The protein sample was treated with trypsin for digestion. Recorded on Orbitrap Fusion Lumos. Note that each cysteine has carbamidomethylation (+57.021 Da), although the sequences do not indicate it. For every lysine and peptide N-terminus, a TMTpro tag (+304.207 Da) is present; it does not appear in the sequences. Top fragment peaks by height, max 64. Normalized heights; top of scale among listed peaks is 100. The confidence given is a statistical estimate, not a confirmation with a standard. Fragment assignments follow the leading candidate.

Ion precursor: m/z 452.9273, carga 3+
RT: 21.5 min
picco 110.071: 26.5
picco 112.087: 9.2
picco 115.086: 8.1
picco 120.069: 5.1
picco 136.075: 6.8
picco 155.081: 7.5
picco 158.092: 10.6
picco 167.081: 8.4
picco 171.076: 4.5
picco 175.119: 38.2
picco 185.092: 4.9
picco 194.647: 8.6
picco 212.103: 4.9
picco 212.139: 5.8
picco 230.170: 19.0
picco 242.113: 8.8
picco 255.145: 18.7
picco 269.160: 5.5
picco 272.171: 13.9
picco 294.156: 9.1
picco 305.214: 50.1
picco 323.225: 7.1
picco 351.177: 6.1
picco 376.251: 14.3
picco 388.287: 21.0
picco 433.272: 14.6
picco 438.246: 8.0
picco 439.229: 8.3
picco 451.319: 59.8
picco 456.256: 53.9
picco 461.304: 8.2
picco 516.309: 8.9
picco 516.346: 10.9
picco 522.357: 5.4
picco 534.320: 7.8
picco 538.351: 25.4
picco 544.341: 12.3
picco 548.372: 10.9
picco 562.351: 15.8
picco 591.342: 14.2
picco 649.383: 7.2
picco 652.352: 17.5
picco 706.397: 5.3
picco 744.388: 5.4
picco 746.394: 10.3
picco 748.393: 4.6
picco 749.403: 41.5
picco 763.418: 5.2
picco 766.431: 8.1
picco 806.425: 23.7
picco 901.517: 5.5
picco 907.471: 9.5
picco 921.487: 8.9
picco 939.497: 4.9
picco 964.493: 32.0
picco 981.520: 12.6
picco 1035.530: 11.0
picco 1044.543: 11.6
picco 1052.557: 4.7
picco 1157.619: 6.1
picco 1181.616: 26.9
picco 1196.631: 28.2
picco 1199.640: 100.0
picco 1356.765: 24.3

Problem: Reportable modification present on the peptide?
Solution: Nope.

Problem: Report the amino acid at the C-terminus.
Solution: That is arginine (R).

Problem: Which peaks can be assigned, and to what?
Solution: 112.087 Imm-R-NH3, 158.092 y1-NH3, 175.119 y1, 212.103 int GPG, 255.145 y2-NH3, 272.171 y2, 305.214 whole tag, 376.251 b1, 433.272 b2, 438.246 y4-H2O, 439.229 y4-NH3, 456.256 y4, 516.309 b3-H2O, 534.320 b3, 591.342 b4, 652.352 y6-NH3, 749.403 y7-NH3, 766.431 y7, 806.425 y8-NH3, 901.517 b7, 907.471 y9-NH3, 964.493 y10-NH3, 981.520 y10, 1356.765 parent

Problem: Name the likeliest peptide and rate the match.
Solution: {"AGTGPGRPSPR": "firm, 99%"}

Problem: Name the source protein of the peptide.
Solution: Proline/serine-rich coiled-coil protein 1 (Psrc1, Q9D0P7), residues 99 to 109.